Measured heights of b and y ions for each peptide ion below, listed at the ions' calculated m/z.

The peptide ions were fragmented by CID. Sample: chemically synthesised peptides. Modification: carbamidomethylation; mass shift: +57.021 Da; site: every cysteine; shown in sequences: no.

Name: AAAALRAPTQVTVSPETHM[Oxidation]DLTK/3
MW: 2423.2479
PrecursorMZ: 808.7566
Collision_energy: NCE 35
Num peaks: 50
248.160 13 y2
285.156 27 b4
312.157 13 y5++
361.245 67 y3
380.687 27 y6++
398.240 95 b5
412.243 40 b9++
431.210 54 y7++
476.271 162 y4
525.806 203 b11++
544.258 446 y9++
554.341 257 b6
576.330 257 b12++
587.774 364 y10++
623.307 81 y5
625.378 230 b7
637.308 189 y11++
669.380 243 b14++
687.832 149 y12++
722.431 27 b8
737.366 149 y13++
760.366 149 y6
782.428 122 b16++
801.396 40 y14++
823.478 81 b9
832.952 27 b17++
851.919 13 y15++
861.413 95 y7
900.446 27 y16++
901.481 67 b18++
935.964 13 y17++
951.537 270 b10
974.999 54 b19++
990.456 81 y8
1014.015 67 y18++
1032.513 230 b20++
1050.605 257 b11
1070.557 81 y19++
1087.509 999 y9
1089.055 594 b21++
1139.578 135 b22++
1141.594 67 y21++
1151.653 175 b12
1174.541 837 y10
1250.722 257 b13
1273.609 175 y11
1337.754 216 b14
1374.657 149 y12
1473.725 27 y13
1563.849 13 b16

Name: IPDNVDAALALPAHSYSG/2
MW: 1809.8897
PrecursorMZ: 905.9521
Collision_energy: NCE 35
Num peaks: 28
440.214 30 b4
539.282 60 b5
550.226 90 y5
621.263 20 y6
636.815 10 y13++
654.309 120 b6
686.349 40 y14++
699.872 190 b14++
718.315 999 y7
725.346 30 b7
743.370 120 y15++
796.384 120 b8
824.920 100 b16++
831.400 380 y8
849.410 190 y17++
868.436 80 b17++
909.468 20 b9
980.505 330 b10
1015.521 170 y10
1086.558 120 y11
1093.589 290 b11
1157.595 130 y12
1261.679 40 b13
1272.622 180 y13
1371.690 30 y14
1398.738 20 b14
1485.770 30 b15
1600.760 30 y16

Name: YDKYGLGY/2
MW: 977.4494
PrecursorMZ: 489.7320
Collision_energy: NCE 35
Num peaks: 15
182.081 250 y1
239.103 350 y2
279.098 370 b2
352.187 30 y3
399.195 100 b7++
407.193 70 b3
408.200 110 y7++
409.208 70 y4
570.256 80 b4
572.271 190 y5
627.277 40 b5
700.366 999 y6
740.361 430 b6
797.383 320 b7
815.393 360 y7

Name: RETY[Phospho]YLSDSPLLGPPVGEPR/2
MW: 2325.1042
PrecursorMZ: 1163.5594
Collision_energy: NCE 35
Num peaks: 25
458.236 30 y4
557.304 10 y5
630.228 20 b4
654.357 20 y6
751.410 190 y7
793.292 30 b5
808.431 360 y8
885.411 10 b15++
906.376 70 b6
921.515 120 y9
993.408 30 b7
1034.599 40 y10
1108.435 859 b8
1131.652 220 y11
1195.467 60 b9
1218.684 999 y12
1292.520 10 b10
1333.711 50 y13
1405.604 70 b11
1420.743 70 y14
1518.688 230 b12
1533.827 30 y15
1575.709 140 b13
1696.891 20 y16
1868.883 40 b16

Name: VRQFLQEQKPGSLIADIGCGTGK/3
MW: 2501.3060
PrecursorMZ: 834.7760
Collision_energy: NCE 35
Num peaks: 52
256.177 30 b2
305.182 20 y3
362.203 70 y4
384.235 50 b3
386.727 30 b6++
439.705 10 y9++
451.248 40 b7++
496.247 20 y10++
515.277 50 b8++
522.234 90 y5
531.304 110 b4
552.790 20 y11++
579.255 330 y6
596.306 60 y12++
624.816 20 y13++
627.851 100 b10++
644.388 360 b5
656.362 100 b11++
673.343 370 y14++
692.340 679 y7
699.878 60 b12++
737.390 140 y15++
756.420 170 b13++
772.446 559 b6
801.419 120 y16++
807.367 559 y8
812.962 270 b14++
848.481 60 b15++
865.941 30 y17++
878.404 529 y9
901.489 599 b7
905.994 849 b16++
929.970 50 y18++
962.536 170 b17++
986.512 50 y19++
991.488 470 y10
1029.548 829 b8
1060.046 50 y20++
1071.062 70 b19++
1099.573 90 b20++
1104.572 150 y11
1124.076 40 y21++
1150.097 60 b21++
1157.643 589 b9
1178.608 30 b22++
1191.604 90 y12
1248.625 100 y13
1254.695 30 b10
1311.717 30 b11
1345.678 999 y14
1398.749 10 b12
1473.773 20 y15

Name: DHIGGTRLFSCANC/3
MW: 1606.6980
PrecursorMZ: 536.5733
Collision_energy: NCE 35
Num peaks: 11
179.048 162 y1
253.093 29 b2
293.091 88 y2
364.129 15 y3
366.177 29 b3
499.264 88 b9++
524.159 15 y4
611.191 44 y5
622.796 162 b11++
658.314 573 b12++
715.336 999 b13++

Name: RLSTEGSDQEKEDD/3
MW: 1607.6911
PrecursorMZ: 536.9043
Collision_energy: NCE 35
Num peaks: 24
249.072 80 y2
322.672 10 b6++
357.224 20 b3
366.188 30 b7++
378.114 20 y3
382.159 30 y6++
423.701 90 b8++
439.672 60 y7++
458.272 40 b4
483.188 50 y8++
487.731 180 b9++
506.209 110 y4
511.699 60 y9++
552.252 80 b10++
587.315 70 b5
616.299 100 b11++
635.252 90 y5
644.336 40 b6
680.821 420 b12++
731.368 60 b7
738.334 999 b13++
763.310 40 y6
846.395 40 b8
878.337 20 y7

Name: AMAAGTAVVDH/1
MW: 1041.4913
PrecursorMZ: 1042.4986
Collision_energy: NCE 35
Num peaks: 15
345.159 44 b4
370.172 289 y3
402.181 44 b5
469.241 444 y4
503.228 89 b6
540.278 266 y5
574.265 400 b7
641.325 355 y6
673.334 999 b8
698.347 621 y7
769.384 533 y8
772.402 666 b9
840.421 577 y9
887.429 755 b10
971.461 44 y10

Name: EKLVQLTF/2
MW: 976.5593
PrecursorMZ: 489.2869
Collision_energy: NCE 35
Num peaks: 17
166.086 666 y1
235.652 22 b4++
258.145 44 b2
267.134 311 y2
299.682 22 b5++
356.224 22 b6++
371.229 67 b3
380.218 311 y3
406.747 999 b7++
424.766 111 y7++
470.297 333 b4
508.277 555 y4
598.356 155 b5
607.345 89 y5
711.440 155 b6
720.429 133 y6
812.488 755 b7

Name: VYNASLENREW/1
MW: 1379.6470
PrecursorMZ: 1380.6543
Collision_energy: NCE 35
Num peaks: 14
448.219 45 b4
490.241 45 y3
604.284 999 y4
648.335 23 b6
733.326 68 y5
777.378 91 b7
846.410 91 y6
891.421 45 b8
933.442 182 y7
1004.480 204 y8
1047.522 704 b9
1118.522 159 y9
1176.564 908 b10
1281.586 68 y10

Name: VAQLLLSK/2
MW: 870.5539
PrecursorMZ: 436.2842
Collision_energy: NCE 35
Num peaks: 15
147.113 50 y1
171.113 290 b2
234.145 200 y2
299.171 210 b3
347.229 230 y3
351.231 430 y6++
386.750 70 y7++
412.255 110 b4
460.313 230 y4
525.340 190 b5
573.397 519 y5
638.424 140 b6
701.456 999 y6
725.456 40 b7
772.493 220 y7

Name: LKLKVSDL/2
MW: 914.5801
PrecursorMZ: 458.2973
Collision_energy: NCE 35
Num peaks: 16
132.102 10 y1
242.186 220 b2
247.129 50 y2
334.161 20 y3
337.708 20 y6++
355.270 50 b3
392.750 220 b7++
401.755 330 y7++
433.229 40 y4
483.365 40 b4
561.324 130 y5
582.434 40 b5
669.466 50 b6
674.408 999 y6
784.493 90 b7
802.503 60 y7